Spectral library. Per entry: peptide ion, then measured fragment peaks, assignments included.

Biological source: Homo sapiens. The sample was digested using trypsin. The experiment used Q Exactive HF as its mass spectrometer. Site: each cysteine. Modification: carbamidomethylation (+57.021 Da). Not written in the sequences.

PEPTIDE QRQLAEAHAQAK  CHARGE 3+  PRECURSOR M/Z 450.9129
147.113 24 y1
200.102 17 AQ internal
209.103 21 AH internal
210.391 14
218.150 25 y2
363.692 17 b6^2+
373.842 14
396.203 16 b3-NH3
413.171 15
413.229 72 b3
417.247 66 y4
427.613 14
526.309 29 b4
554.306 51 y5
565.880 13
567.296 19 b10^2+
581.325 16
597.346 24 b5
698.398 17 a6
726.395 100 b6
797.421 70 b7
1042.921 16
Reliability: 95%
Alternative assignments: RQQLAEAHAQAK 5%

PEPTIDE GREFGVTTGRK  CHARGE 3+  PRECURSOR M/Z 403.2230
147.112 10 y1
158.091 14
175.120 35
214.129 7 b2
224.104 6
225.097 6
232.141 7
235.119 7
236.066 8
253.092 21
255.109 33
257.134 32
272.135 20
303.952 14
315.177 35 a3
322.113 19
333.188 26
338.181 47
340.125 8
343.170 7 b3
354.185 17
360.235 24 y3
387.162 85
425.213 22
434.234 23
461.283 42 y4
519.269 9 a5
521.242 7
522.230 9
539.256 8
547.263 100 b5
550.219 15
562.330 65 y5
618.335 40 a6
626.285 15
646.329 25 b6
705.330 27
723.342 80
752.281 50
889.331 21
Reliability: 99%

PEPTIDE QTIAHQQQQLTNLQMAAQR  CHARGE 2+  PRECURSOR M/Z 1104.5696
175.119 48 y1
303.176 9 y2
374.217 12 y3
445.250 20 y4
506.276 26
533.284 10 b5-H2O
534.269 24 b5-NH3
551.296 18 b5
576.294 24 y5
662.329 32 b6-NH3
679.356 11 b6
704.351 22 y6
790.388 10 b7-NH3
913.412 22
930.431 37
931.468 30 y8
947.449 9
948.449 88
1032.523 40 y9
1044.519 21
1061.525 22
1062.521 40
1069.502 34
1086.538 51
1087.527 100
1095.562 23 parent-H2O^2+
1096.055 50 parent-NH3^2+
1145.612 34 y10
1159.579 9 b10-NH3
1273.659 39 y11
1401.724 34 y12
1512.747 20 y13-NH3
1529.793 63 y13
1530.772 28
1640.842 19 y14-NH3
1657.849 54 y14
1658.829 30
1794.925 15 y15
1842.932 9
1843.907 21
Reliability: 99%